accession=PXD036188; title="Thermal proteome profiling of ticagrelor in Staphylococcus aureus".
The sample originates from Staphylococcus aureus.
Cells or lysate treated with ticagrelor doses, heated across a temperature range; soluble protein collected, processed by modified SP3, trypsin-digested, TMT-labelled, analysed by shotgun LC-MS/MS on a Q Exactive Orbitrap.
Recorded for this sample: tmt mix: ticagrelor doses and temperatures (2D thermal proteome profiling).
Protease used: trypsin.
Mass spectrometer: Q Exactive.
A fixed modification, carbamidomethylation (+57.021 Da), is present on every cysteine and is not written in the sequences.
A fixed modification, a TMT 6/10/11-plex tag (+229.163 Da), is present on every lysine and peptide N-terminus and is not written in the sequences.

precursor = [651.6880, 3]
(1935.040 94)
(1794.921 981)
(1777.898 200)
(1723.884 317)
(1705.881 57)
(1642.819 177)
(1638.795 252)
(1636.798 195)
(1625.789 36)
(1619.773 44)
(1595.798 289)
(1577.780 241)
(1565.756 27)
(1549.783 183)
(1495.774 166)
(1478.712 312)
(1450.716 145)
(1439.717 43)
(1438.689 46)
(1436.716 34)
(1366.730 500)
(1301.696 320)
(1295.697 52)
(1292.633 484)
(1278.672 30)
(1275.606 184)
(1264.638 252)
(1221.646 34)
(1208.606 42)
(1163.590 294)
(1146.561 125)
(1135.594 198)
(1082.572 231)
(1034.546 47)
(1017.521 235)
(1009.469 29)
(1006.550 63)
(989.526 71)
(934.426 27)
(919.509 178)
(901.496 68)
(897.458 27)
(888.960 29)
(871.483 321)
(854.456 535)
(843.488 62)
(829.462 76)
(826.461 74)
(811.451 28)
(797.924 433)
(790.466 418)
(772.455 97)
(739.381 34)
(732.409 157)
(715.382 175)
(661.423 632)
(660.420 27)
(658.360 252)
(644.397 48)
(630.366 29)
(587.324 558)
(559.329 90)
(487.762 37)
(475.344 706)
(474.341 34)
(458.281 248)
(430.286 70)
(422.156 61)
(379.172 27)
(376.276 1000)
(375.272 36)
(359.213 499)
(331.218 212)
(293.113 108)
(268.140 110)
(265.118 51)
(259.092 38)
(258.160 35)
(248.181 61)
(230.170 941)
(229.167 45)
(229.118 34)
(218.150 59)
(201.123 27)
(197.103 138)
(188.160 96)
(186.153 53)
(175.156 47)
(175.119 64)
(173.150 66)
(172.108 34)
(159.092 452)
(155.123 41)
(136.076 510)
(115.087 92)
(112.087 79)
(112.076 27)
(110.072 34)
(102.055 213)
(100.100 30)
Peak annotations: 376.276 y1 +K, 475.344 y2 +V, 661.423 y3 +W, 331.218 y3++, 790.466 y4 +E, 919.509 y5 +E, 1082.572 y6 +Y, 1295.697 y8 +GR, 1366.730 y9 +A, 1495.774 y10 +E, 797.924 y11++ +V, 359.213 b1 +E, 458.281 b2 +V, 587.324 b3 +E, 658.360 b4 +A, 715.382 b5 +G, 871.483 b6 +R, 1034.546 b7 +Y, 1163.590 b8 +E, 1292.633 b9 +E, 1478.712 b10 +W, 1577.780 b11 +V, 644.397 y3-NH3, 772.455 y4-H2O, 901.496 y5-H2O, 1221.646 y7-NH3, 1278.672 y8-NH3, 739.381 y10-H2O++, 854.456 b6-NH3, 1017.521 b7-NH3, 1146.561 b8-NH3, 1275.606 b9-NH3, 430.286 a2, 559.329 a3, 630.366 a4, 843.488 a6, 1006.550 a7, 1135.594 a8, 1264.638 a9, 1450.716 a10, 1549.783 a11, 201.123 int VE-CO, 229.118 int VE, 259.092 int EE, 265.118 int YE-CO, 293.113 int YE, 422.156 int YEE, 102.055 immonium E, 112.087 immonium R-NH3, 136.076 immonium Y, 159.092 immonium W, 230.170 whole tag
Rank 1: EVEAGRYEEWVK
ID confidence: high
Mods: only the fixed ones; Calculated monoisotopic mass: 1952.0409 Da; Error: +0.6 ppm; Matched intensity: 73%; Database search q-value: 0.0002; Protein: Valine--tRNA ligase (valS, Q931Q1); Taxon: Staphylococcus aureus; Neutral mass: 1952.042 Da; Order taken from the database: none